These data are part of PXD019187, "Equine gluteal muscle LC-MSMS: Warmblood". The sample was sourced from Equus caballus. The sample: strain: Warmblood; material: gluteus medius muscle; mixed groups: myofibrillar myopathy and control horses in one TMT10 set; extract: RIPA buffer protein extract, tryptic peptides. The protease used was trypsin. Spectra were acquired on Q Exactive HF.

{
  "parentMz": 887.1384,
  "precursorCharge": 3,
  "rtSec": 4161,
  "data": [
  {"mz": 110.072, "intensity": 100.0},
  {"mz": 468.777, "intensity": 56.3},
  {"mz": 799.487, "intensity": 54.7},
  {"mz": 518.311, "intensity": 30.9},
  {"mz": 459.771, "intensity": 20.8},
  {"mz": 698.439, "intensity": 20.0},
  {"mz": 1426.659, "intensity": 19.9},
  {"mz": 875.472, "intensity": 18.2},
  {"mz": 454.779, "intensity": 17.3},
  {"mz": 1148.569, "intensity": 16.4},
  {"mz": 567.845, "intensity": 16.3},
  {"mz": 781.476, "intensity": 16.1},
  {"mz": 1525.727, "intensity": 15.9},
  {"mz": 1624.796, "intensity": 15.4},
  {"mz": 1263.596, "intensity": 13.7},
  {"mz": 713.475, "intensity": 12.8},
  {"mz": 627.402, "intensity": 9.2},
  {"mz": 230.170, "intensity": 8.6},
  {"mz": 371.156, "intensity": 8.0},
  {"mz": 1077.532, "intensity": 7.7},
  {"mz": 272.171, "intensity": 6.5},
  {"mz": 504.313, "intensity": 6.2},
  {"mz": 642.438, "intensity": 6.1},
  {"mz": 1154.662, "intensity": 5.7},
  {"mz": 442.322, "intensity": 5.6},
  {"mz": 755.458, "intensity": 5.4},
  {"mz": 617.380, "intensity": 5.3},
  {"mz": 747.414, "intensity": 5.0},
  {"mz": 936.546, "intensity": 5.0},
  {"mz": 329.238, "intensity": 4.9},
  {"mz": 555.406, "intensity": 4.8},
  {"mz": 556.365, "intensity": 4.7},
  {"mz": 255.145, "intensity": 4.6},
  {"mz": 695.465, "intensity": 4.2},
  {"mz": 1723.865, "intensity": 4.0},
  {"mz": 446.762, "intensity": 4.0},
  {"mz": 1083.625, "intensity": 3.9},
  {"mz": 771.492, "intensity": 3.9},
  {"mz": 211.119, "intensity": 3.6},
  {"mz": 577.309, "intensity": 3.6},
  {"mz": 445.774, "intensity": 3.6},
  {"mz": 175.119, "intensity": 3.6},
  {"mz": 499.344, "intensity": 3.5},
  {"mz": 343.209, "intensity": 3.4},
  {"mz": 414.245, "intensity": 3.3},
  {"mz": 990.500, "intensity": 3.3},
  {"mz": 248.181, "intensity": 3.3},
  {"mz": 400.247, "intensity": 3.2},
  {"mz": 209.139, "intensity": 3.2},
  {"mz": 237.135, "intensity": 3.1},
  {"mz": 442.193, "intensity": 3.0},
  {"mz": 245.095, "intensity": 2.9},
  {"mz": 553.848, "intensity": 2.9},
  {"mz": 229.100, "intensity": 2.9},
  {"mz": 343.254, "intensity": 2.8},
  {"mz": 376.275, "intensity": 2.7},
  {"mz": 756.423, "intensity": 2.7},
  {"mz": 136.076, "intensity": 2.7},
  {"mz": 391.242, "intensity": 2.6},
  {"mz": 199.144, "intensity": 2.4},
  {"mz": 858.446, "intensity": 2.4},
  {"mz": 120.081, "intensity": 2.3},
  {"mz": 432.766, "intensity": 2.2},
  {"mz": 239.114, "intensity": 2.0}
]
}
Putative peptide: [+229.1629]-LGVGAATHVVVYDASDQGLYAAPR, 98%
Modified residues: a TMT 6/10/11-plex tag on the N-terminus; Theoretical neutral mass: 2658.3969 Da; Precursor mass error: -1.3 ppm; Share of listed intensity explained: 81%; Bond coverage: 21 of 23; Source protein: Sulfurtransferase (MPST, A0A9L0RW88); Residues: 456-479
Assignments: 110.072: imm(H) | 136.076: imm(Y) | 175.119: y1 | 199.144: int VV | 209.139: int HV-CO | 211.119: int TH-CO | 230.170: cleaved tag | 237.135: int HV | 239.114: int TH | 255.145: y2-NH3 | 272.171: y2 | 343.209: y3 | 343.254: b1 | 414.245: y4 | 459.771: b8-H2O 2+ | 468.777: b8 2+ | 499.344: b3 | 518.311: b9 2+ | 556.365: b4 | 567.845: b10 2+ | 577.309: y5 | 617.380: b11 2+ | 627.402: b5 | 698.439: b6 | 747.414: y7 | 756.423: b13 2+ | 771.492: a7 | 781.476: b7-H2O | 799.487: b7 | 858.446: y8-NH3 | 875.472: y8 | 936.546: b8 | 990.500: y9 | 1077.532: y10 | 1148.569: y11 | 1263.596: y12 | 1426.659: y13 | 1525.727: y14 | 1624.796: y15 | 1723.865: y16